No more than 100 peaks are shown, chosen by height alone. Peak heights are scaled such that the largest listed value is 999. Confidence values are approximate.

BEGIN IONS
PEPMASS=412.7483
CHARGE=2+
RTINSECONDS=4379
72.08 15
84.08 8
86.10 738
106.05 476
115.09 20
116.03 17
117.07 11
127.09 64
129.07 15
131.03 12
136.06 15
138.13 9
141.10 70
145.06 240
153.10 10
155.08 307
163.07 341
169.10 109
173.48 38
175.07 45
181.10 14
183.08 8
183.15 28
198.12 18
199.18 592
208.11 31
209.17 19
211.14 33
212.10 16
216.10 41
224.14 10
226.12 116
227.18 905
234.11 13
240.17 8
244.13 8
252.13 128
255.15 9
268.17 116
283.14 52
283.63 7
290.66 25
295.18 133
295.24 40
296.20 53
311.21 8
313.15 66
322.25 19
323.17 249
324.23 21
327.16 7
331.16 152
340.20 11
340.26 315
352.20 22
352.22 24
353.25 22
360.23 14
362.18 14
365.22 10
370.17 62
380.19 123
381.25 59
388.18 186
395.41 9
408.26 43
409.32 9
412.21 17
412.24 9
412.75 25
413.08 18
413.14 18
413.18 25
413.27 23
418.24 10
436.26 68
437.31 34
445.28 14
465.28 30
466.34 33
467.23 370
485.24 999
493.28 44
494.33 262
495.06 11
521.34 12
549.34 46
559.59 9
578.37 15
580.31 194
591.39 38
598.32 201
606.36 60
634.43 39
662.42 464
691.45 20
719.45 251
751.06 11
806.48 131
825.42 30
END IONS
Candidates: {"LLLPGPAGS": "99%"}
Chemical formula: C38H65N9O11 | Calculated monoisotopic mass: 823.4804 Da | Precursor error: +2.1 ppm | Bonds covered: 7 of 8 | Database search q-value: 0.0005 | Organism: Homo sapiens | Residues whose order the peaks leave open: none
Annotated peaks: y1 = 106.05 | y2 = 163.07 | y3 = 234.11 | y4 = 331.16 | y5 = 388.18 | y6 = 485.24 | y7 = 598.32 | b2 = 227.18 | b3 = 340.26 | b4 = 437.31 | b5 = 494.33 | b6 = 591.39 | b7 = 662.42 | b8 = 719.45 | y2-H2O = 145.06 | y3-H2O = 216.10 | y4-H2O = 313.15 | y5-H2O = 370.17 | y6-H2O = 467.23 | y7-H2O = 580.31 | b2-H2O = 209.17 | b3-H2O = 322.25 | a2 = 199.18 | a4 = 409.32 | a5 = 466.34 | a7 = 634.43 | a8 = 691.45 | parent(2+) = 412.75 | int PG-CO = 127.09 | int AG = 129.07 | int PA-CO = 141.10 | int PG = 155.08 | int PA = 169.10 | int LP-CO = 183.15 | int LP = 211.14 | int GPA = 226.12 | int PGP = 252.13 | int LPG = 268.17 | int GPAG = 283.14 | int PGPA = 323.17 | int LLP = 324.23 | int LPGP = 365.22 | int PGPAG = 380.19 | int LLPG = 381.25 | immonium L/I = 86.10

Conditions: Taxonomy: Homo sapiens. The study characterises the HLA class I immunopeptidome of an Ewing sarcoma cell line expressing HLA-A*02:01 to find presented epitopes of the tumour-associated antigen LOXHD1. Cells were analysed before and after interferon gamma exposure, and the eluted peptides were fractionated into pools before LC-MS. Experimental condition: run type: fraction series; strain: SK-N-MC expressing HLA-A*02:01; material: cells; health: Ewing sarcoma; treatment: untreated; extract: HLA class I peptides (bb7.2 immunoprecipitation); fraction: 9. No protease was added before measurement. Instrument of acquisition: Orbitrap Fusion.